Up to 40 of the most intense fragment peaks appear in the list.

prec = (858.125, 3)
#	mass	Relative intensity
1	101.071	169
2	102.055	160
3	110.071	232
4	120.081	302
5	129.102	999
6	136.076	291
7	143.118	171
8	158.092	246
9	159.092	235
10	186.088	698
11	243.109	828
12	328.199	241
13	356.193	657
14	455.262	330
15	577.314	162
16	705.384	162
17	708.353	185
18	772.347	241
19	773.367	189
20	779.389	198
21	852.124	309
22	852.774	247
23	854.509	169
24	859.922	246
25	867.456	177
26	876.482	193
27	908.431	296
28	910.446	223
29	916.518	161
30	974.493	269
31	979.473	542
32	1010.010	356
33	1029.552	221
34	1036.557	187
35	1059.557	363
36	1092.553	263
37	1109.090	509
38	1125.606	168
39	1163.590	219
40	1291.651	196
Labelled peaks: immonium Q 101.07, immonium E 102.06, a2 158.09, b2 186.09, b3 243.11, a4 328.20, b4 356.19, b5 455.26, y5 577.31, b15 2+ 705.38, y6 708.35, y7 779.39, b9 854.51, y17 2+ 859.92, y8 908.43, y18 2+ 910.45, y19 2+ 974.49, y9 979.47, y20 2+ 1010.01, y21 2+ 1059.56, y10 1092.55, y22 2+ 1109.09, y11 1163.59, y13 1291.65
Candidate: NAGIVVAKTPAQMGAALAEAMKNKGM (90%)
Modified residues: none
Chemical formula: C109H190N32O33S3
Theoretical neutral mass: 2571.3335 Da
Intensity explained: 64%
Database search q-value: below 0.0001
Source protein: Succinate--CoA ligase [ADP-forming] subunit alpha (sucD, B2UMH4)
Residues: 270-295
Protein's organism: Akkermansia muciniphila
Measured neutral mass: 2571.353 Da
Residues whose order the peaks leave open: N1-A2, P10-M13, G14-A15, K22-M26

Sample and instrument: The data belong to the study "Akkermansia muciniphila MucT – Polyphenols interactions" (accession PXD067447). The sample derives from Akkermansia muciniphila ATCC BAA-835. The proteins were cleaved with trypsin. Which instrument and fragmentation? Orbitrap Exploris 480 and HCD.